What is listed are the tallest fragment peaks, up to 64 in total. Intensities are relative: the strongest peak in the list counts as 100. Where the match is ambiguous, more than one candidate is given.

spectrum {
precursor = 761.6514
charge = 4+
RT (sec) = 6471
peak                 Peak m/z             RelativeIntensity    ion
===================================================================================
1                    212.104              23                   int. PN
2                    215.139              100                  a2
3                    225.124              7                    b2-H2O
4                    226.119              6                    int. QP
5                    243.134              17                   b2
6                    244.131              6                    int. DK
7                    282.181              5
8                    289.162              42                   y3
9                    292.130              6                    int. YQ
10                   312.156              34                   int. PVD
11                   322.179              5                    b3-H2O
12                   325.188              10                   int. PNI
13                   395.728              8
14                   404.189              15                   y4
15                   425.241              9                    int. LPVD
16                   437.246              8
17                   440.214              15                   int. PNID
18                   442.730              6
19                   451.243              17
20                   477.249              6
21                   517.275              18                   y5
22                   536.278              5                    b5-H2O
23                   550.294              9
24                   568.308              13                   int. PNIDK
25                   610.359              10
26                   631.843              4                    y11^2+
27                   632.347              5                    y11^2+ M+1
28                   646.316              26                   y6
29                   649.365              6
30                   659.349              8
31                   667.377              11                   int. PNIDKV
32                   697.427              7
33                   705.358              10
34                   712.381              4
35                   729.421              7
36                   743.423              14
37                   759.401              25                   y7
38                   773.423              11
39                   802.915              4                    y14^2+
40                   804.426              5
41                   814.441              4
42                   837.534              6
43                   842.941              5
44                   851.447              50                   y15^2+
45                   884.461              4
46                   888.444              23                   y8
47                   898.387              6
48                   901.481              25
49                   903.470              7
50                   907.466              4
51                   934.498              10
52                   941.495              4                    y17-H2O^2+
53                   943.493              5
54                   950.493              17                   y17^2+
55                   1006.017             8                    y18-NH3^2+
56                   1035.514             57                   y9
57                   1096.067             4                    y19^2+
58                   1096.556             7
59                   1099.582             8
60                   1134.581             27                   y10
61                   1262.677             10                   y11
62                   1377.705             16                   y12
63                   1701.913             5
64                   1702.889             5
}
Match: ELPVDLK[+58.0055]YQPTPNIDKVFEIEIDGGR (prob. 40%)
Precursor neutral mass: 3042.576 Da

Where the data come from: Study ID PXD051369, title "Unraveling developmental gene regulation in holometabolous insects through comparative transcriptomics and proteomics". Source species: Bombyx mori. The peptides come from proteins digested with trypsin. Instrument used: Orbitrap Exploris 480. Fragmentation used: HCD.